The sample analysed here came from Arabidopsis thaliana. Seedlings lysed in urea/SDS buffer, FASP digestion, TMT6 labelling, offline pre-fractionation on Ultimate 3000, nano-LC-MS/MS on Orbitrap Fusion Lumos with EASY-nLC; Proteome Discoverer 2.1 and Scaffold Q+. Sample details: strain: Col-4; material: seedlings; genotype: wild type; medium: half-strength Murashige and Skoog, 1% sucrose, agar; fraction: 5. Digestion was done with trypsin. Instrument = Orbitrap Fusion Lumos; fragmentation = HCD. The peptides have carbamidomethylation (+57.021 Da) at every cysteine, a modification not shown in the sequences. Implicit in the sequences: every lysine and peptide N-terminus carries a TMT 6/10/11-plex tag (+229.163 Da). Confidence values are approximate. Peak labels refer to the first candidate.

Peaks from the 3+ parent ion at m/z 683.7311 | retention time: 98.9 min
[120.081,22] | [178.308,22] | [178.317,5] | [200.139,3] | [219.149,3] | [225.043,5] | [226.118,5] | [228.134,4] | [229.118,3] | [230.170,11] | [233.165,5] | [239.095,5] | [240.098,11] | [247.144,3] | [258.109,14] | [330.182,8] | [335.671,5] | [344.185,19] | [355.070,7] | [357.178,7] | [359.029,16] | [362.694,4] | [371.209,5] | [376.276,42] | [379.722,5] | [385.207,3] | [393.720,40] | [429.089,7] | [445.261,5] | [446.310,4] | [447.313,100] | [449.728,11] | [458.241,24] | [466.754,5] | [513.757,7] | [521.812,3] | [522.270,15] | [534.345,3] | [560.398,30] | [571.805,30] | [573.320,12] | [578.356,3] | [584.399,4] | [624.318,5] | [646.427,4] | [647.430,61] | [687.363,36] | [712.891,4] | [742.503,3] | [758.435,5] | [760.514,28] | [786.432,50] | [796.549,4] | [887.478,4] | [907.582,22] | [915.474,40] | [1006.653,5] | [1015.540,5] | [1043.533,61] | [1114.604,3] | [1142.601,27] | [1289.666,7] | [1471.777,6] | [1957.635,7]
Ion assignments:
  120.081 Imm-F
  200.139 int(QV-CO)
  219.149 int(VF-CO)
  228.134 int(QV)
  229.118 int(VE)
  230.170 tag ion
  240.098 int(EQ-H2O)
  247.144 int(VF)
  258.109 int(EQ)
  357.178 int(VEQ)
  376.276 y1
  445.261 b2
  447.313 y2
  560.398 y3
  573.320 b3
  647.430 y4
  687.363 b4
  742.503 y5-H2O
  758.435 a5
  760.514 y5
  786.432 b5
  887.478 a6
  907.582 y6
  915.474 b6
  1006.653 y7
  1015.540 a7
  1043.533 b7
  1114.604 a8
  1142.601 b8
  1289.666 b9
  1471.777 b11-H2O
Putative IDs:
1. TNQNVEQVFLSIAK (confident)
Molecular formula: C86[13C]8H155N21[15N]2O27; Monoisotopic mass: 2048.1672 Da; Error: +2.1 ppm; Bond coverage: 12 of 13; From protein: Ras-related protein RABE1e (RABE1E, Q9SF91); Species: Arabidopsis thaliana; Order not fixed by the main ion series: T1-N2